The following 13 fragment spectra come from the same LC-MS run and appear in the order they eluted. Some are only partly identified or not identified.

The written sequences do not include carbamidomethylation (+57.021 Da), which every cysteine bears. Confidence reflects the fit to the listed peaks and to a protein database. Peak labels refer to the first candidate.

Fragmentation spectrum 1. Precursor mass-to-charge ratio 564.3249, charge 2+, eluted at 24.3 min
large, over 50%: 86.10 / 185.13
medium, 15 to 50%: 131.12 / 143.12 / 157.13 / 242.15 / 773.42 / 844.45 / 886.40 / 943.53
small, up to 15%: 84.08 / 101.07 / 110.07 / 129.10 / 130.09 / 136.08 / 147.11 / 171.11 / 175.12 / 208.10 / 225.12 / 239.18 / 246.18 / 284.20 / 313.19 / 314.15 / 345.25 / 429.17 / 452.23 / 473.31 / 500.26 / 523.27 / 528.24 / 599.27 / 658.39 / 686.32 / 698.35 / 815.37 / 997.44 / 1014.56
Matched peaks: 147.11 is y1+ +K | 246.18 is y2+ +V | 345.25 is y3+ +V | 473.31 is y4+ +Q | 658.39 is y6+ +GQ | 773.42 is y7+ +D | 844.45 is y8+ +A | 943.53 is y9+ +V | 1014.56 is y10+ +A | 185.13 is b2+ +IA | 284.20 is b3+ +V | 129.10 is y1-H2O+ | 130.09 is y1-NH3+ | 157.13 is a2+ | 143.12 is int. AV-CO | 171.11 is int. AV | 314.15 is int. GQQ | 429.17 is int. DGQQ | 84.08 is imm(K-NH3) | 86.10 is imm(L/I) | 101.07 is imm(Q)
Ranked matches:
- IAVADGQQVVK - 99%
Residues whose order the peaks leave open: G6-Q7
Apparently also in the isolation window: LQAEYANYR, 2+, precursor 564.28. Ions: 175.12 is y1+ | 242.15 is b2+ | 313.19 is b3+ | 452.23 is y3+ | 523.27 is y4+ | 686.32 is y5+ | 815.37 is y6+ | 886.40 is y7+

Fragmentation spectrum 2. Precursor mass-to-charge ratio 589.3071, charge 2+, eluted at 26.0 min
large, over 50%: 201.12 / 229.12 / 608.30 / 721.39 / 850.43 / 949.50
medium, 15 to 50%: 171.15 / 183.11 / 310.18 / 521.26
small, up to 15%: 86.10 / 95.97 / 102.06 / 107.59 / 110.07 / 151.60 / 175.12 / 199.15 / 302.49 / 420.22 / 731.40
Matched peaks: 175.12 is y1+ +R | 420.22 is y4+ +SSA | 521.26 is y5+ +T | 608.30 is y6+ +S | 721.39 is y7+ +L | 850.43 is y8+ +E | 949.50 is y9+ +V | 229.12 is b2+ +EV | 310.18 is b3-H2O+ | 102.06 is a1+ | 201.12 is a2+ | 171.15 is int. VV-CO | 199.15 is int. VV | 86.10 is imm(L/I)
Ranked matches:
- EVVELSTSSAR - 99%
Residues whose order the peaks leave open: E1-V2, S8-A10

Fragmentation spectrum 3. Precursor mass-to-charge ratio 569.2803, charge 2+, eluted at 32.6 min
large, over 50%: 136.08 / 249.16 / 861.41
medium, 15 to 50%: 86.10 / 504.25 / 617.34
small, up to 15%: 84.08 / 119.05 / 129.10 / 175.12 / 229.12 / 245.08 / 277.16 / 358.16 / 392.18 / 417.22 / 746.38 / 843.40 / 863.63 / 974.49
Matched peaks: 175.12 is y1+ +R | 417.22 is y4+ +GGQ | 504.25 is y5+ +S | 617.34 is y6+ +L | 746.38 is y7+ +E | 861.41 is y8+ +D | 974.49 is y9+ +L | 277.16 is b2+ +YL | 392.18 is b3+ +D | 843.40 is y8-H2O+ | 249.16 is a2+ | 229.12 is int. LD | 245.08 is int. DE | 358.16 is int. LDE | 86.10 is imm(L/I) | 136.08 is imm(Y)
Ranked matches:
- YLDELSGGQR - 99%
Residues whose order the peaks leave open: G7-Q9

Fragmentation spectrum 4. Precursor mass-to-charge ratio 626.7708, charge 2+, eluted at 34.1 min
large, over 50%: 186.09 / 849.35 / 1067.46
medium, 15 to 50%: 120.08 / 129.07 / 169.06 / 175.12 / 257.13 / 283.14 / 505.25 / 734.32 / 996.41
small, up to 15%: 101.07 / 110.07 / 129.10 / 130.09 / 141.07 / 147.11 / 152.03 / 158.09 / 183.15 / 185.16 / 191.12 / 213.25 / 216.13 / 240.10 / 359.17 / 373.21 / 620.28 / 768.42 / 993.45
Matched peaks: 175.12 is y1+ +R | 505.25 is y4+ +SGW | 620.28 is y5+ +D | 734.32 is y6+ +N | 849.35 is y7+ +D | 996.41 is y8+ +F | 1067.46 is y9+ +A | 186.09 is b2+ +GQ | 257.13 is b3+ +A | 169.06 is b2-NH3+ | 240.10 is b3-NH3+ | 158.09 is a2+ | 101.07 is imm(Q) | 120.08 is imm(F)
Ranked matches:
- GQAFDNDSGWR - 99%
Residues whose order the peaks leave open: G1-Q2, S8-W10

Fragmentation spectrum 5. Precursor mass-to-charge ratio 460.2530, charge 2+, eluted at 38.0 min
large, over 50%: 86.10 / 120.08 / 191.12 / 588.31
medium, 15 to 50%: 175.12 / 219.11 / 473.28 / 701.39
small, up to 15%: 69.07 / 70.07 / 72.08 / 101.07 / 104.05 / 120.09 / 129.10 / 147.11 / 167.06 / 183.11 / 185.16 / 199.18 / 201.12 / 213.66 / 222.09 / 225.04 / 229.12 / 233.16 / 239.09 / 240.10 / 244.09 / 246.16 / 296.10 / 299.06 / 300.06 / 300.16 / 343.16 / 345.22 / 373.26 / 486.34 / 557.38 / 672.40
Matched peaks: 175.12 is y1+ +R | 246.16 is y2+ +A | 345.22 is y3+ +V | 473.28 is y4+ +Q | 588.31 is y5+ +D | 701.39 is y6+ +I | 219.11 is b2+ +AF | 191.12 is a2+ | 201.12 is int. ID-CO | 229.12 is int. ID | 244.09 is int. DQ | 343.16 is int. DQV | 72.08 is imm(V) | 86.10 is imm(L/I) | 101.07 is imm(Q) | 120.08 is imm(F)
Ranked matches:
- AFIDQVAR - 99%
Residues whose order the peaks leave open: A1-F2

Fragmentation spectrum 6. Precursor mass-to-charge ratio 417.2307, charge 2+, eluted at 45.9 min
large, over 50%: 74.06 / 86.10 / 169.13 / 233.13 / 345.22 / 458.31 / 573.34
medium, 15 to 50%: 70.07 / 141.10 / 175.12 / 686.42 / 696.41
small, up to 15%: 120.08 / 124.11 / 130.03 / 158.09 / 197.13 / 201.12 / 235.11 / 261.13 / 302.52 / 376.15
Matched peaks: 175.12 is y1+ +R | 345.22 is y3+ +GL | 458.31 is y4+ +L | 573.34 is y5+ +D | 686.42 is y6+ +I | 261.13 is b2+ +M[+15.9949]I | 376.15 is b3+ +D | 158.09 is y1-NH3+ | 197.13 is b2-CH4SO+ | 233.13 is a2+ | 86.10 is imm(L/I)
Ranked matches:
- M[+15.9949]IDLGLR - 50%
- M[+15.9949]IDIGIR - 50%
Mass alone cannot separate the I and L versions.

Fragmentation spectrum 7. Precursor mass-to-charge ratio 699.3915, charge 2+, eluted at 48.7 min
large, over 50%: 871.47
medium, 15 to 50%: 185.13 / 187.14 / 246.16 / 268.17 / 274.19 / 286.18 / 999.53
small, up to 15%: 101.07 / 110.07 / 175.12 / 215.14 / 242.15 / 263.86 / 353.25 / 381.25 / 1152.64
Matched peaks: 175.12 is y1+ +R | 274.19 is y2+ +V | 871.47 is y8+ | 999.53 is y9+ +Q | 185.13 is b2+ +LA | 286.18 is b3+ +T | 268.17 is b3-H2O+ | 381.25 is b4-H2O+ | 187.14 is int. TI-CO | 215.14 is int. TI | 242.15 is int. IQ | 101.07 is imm(Q)
Ranked matches:
- LATIQPSIANDVR - 99%
Residues whose order the peaks leave open: L1-A2, P6-D11

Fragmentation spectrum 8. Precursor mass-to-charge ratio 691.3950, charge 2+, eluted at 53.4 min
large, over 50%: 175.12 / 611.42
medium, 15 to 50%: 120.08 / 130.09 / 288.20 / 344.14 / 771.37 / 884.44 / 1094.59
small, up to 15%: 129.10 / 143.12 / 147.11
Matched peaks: 175.12 is y1+ +R | 288.20 is y2+ +I | 611.42 is y5+ +LPL | 344.14 is b3+ +VDE | 771.37 is b7+ | 884.44 is b8+ +L | 1094.59 is b10+ +PL
Ranked matches:
- VDEVRGDLPLIR - 45%
- VDEVRGDLPLLR - 45%
Mass alone cannot separate the I and L versions.

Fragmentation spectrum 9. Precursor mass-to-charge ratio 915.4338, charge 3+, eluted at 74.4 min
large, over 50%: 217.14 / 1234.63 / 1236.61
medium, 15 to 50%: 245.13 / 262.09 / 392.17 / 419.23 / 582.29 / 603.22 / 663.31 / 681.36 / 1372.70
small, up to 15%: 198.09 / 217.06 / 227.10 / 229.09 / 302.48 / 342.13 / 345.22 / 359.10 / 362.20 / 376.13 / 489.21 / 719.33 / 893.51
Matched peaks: 362.20 is y4+ | 419.23 is y5+ +G | 582.29 is y6+ +Y | 681.36 is y7+ +V | 893.51 is y9+ +LV | 1234.63 is y12+ +PED | 245.13 is b2+ +ML | 392.17 is b3+ +M[+15.9949] | 603.22 is b5-NH3+ | 217.14 is a2+ | 227.10 is int. PE | 229.09 is int. NN | 262.09 is int. M[+15.9949]N | 342.13 is int. DPE | 376.13 is int. M[+15.9949]NN | 489.21 is int. LM[+15.9949]NN | 663.31 is int. PEVAEH
Ranked matches:
- MLM[+15.9949]NNLDPEVAEHPEDLVVYGGTGK - 90%
Residues whose order the peaks leave open: M1-L2, N4-H13, P14-D16, L17-V18, G22-K25

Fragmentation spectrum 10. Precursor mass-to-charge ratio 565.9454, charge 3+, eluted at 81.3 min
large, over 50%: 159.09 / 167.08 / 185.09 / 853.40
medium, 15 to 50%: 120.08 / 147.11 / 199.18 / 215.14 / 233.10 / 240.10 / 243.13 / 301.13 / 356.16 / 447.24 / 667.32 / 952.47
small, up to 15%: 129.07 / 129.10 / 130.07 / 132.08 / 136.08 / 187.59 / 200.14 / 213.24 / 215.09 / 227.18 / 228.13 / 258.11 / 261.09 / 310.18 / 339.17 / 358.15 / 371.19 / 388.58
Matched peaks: 147.11 is y1+ +K | 310.18 is y2+ +Y | 447.24 is y3+ +H | 667.32 is y5+ +GY | 853.40 is y6+ +W | 952.47 is y7+ +V | 261.09 is b2+ +EM | 129.10 is y1-H2O+ | 356.16 is b3-H2O+ | 233.10 is a2+ | 199.18 is int. LL-CO | 215.14 is int. LE-CO | 227.18 is int. LL | 240.10 is int. EQ-H2O | 243.13 is int. LE | 258.11 is int. EQ | 301.13 is int. YH | 358.15 is int. GYH | 371.19 is int. LEQ | 136.08 is imm(Y) | 159.09 is imm(W)
Ranked matches:
- EMLLEQVWGYHYK - 99%
Residues whose order the peaks leave open: E1-M2, L3-Q6, G9-Y10

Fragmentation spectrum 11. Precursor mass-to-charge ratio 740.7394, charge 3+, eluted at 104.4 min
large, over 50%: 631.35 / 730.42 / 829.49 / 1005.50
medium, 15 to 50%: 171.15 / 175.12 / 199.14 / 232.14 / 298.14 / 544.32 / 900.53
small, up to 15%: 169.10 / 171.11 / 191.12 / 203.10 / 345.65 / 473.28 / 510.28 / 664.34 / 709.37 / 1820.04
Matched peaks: 175.12 is y1+ +R | 232.14 is y2+ +G | 473.28 is y4+ +QL | 544.32 is y5+ +A | 631.35 is y6+ +S | 730.42 is y7+ +V | 829.49 is y8+ +V | 900.53 is y9+ +A | 203.10 is b2+ +TT | 169.10 is int. PA | 171.11 is int. AV | 171.15 is int. VV-CO | 199.14 is int. VV | 298.14 is int. PAE
Ranked matches:
- TTPPFPAPTPAELAVVSAQLGR - 90%
Residues whose order the peaks leave open: P3-L13, Q19-L20

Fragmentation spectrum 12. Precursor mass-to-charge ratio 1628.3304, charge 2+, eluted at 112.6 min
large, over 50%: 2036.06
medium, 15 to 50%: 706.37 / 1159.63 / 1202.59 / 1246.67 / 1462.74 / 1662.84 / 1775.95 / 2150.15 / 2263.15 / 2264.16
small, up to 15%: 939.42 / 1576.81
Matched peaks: 706.37 is y6+ | 1159.63 is y11+ | 1246.67 is y12+ +S | 1462.74 is y14+ +TD | 1662.84 is y16+ +SL | 1775.95 is y17+ +L | 2036.06 is y19+ +PY | 2263.15 is y21+ +NL | 1202.59 is b12-H2O+ | 2264.16 is y21+ iso1
Ranked matches:
- ELSSSTSTSINLPYLSLTDSGPVSLSETLTR - 45%
- ELSSSTSTSINLPYLSLTDSGPVSLSETITR - 45%
Mass alone cannot separate the I and L versions.

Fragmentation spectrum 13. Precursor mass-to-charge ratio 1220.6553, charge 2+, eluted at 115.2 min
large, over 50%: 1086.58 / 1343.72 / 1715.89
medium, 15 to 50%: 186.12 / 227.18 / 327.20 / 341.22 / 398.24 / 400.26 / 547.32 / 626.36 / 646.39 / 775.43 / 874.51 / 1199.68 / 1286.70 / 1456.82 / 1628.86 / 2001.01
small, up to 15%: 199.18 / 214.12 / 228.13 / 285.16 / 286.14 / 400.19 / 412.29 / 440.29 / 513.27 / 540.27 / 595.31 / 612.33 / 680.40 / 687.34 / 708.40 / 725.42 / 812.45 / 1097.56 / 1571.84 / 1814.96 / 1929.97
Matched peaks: 400.26 is y4+ | 547.32 is y5+ +F | 646.39 is y6+ +V | 775.43 is y7+ +E | 874.51 is y8+ +V | 1086.58 is y10+ +PD | 1199.68 is y11+ +L | 1286.70 is y12+ +S | 1343.72 is y13+ +G | 1456.82 is y14+ +L | 1571.84 is y15+ +D | 1628.86 is y16+ +G | 1715.89 is y17+ +S | 1814.96 is y18+ +V | 1929.97 is y19+ +D | 2001.01 is y20+ +A | 227.18 is b2+ +IL | 341.22 is b3+ +N | 440.29 is b4+ +V | 626.36 is b6+ +AD | 725.42 is b7+ +V | 812.45 is b8+ +S | 708.40 is b7-NH3+ | 199.18 is a2+ | 412.29 is a4+ | 186.12 is int. NV-CO | 214.12 is int. NV | 228.13 is int. LN | 285.16 is int. NVA | 286.14 is int. VAD | 327.20 is int. LNV | 398.24 is int. LNVA | 400.19 is int. NVAD | 540.27 is int. PDVEV | 687.34 is int. PDVEVF
Ranked matches:
- ILNVADVSGDLGSLPDVEVFGPVK - 75%
- ILNVADVSGDIGSLPDVEVFGPVK - 25%
Mass alone cannot separate the I and L versions.

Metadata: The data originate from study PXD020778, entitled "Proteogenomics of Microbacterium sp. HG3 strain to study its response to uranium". The analysed material came from Microbacterium sp. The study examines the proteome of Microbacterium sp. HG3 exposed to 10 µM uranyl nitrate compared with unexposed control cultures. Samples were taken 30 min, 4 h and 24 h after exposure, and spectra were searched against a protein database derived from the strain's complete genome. Conditions of this sample: strain: HG3. The digesting enzyme was trypsin. Instrument = Q Exactive HF.